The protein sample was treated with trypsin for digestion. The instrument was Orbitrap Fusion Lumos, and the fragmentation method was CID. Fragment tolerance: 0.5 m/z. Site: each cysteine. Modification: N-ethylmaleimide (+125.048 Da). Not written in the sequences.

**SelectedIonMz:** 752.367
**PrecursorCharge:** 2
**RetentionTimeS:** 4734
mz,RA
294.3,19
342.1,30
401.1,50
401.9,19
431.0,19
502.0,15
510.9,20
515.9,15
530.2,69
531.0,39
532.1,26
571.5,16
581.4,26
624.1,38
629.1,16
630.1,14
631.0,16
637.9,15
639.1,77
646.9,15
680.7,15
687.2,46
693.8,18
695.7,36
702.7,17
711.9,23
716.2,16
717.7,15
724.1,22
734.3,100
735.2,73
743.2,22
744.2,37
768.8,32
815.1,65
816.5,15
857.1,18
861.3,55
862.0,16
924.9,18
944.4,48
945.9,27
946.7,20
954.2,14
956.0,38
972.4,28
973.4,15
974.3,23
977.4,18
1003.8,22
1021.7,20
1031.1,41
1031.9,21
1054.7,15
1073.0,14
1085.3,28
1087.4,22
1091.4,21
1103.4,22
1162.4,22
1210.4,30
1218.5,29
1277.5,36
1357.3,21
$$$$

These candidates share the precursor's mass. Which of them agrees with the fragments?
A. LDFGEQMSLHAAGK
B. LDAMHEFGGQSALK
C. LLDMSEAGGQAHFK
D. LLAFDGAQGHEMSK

C

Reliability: 99%
Labelled peaks: 294.3 is y2; 342.1 is b3; 431.0 is y3; 502.0 is y4; 639.1 is y12²⁺; 687.2 is y6; 695.7 is y13²⁺; 743.2 is precursor-H2O²⁺; 744.2 is y7; 815.1 is y8; 944.4 is y9; 1031.1 is y10; 1162.4 is y11; 1210.4 is b12; 1277.5 is y12; 1357.3 is b13